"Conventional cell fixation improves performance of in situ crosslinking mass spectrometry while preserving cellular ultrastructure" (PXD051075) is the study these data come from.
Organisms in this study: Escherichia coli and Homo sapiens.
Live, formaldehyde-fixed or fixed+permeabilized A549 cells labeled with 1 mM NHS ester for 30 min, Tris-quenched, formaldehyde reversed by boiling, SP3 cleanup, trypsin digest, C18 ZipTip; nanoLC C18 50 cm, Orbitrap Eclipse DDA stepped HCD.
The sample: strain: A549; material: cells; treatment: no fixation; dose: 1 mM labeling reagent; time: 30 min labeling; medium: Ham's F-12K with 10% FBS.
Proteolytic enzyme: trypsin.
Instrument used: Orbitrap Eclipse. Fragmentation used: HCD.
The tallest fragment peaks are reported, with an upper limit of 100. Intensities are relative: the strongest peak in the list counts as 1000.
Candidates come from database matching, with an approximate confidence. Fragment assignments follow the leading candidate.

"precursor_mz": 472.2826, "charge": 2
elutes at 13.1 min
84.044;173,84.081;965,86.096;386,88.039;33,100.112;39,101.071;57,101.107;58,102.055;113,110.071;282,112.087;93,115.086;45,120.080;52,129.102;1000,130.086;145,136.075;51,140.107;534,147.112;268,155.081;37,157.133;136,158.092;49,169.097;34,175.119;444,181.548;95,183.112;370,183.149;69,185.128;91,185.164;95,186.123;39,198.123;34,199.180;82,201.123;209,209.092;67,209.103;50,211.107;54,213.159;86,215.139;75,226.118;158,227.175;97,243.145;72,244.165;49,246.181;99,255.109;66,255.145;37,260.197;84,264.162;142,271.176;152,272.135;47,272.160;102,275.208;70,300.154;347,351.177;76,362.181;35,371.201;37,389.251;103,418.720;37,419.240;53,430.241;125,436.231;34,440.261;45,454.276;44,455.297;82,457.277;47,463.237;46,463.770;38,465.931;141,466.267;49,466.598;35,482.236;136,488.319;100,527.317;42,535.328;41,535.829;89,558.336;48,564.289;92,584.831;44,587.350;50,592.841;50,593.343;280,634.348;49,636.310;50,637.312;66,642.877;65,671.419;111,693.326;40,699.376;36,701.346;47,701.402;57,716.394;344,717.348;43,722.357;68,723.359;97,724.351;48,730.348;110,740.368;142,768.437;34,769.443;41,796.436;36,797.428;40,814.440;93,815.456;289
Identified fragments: 84.08 [immonium K-NH3], 175.12 [y1], 716.39 [y5], 815.46 [y6], 84.04 [immonium E-H2O], 102.06 [immonium E], 112.09 [immonium R-NH3], 101.11 [a1], 587.35 [y4], 158.09 [y1-NH3], 769.44 [b6], 463.77 [prec-NH3++]
Sequence: KVEEK[Propionyl]VR
Reliability: less likely
Alternatives: KVEVEAIR, less likely
The evidence is split between these peptides.
Precursor neutral mass: 942.551 Da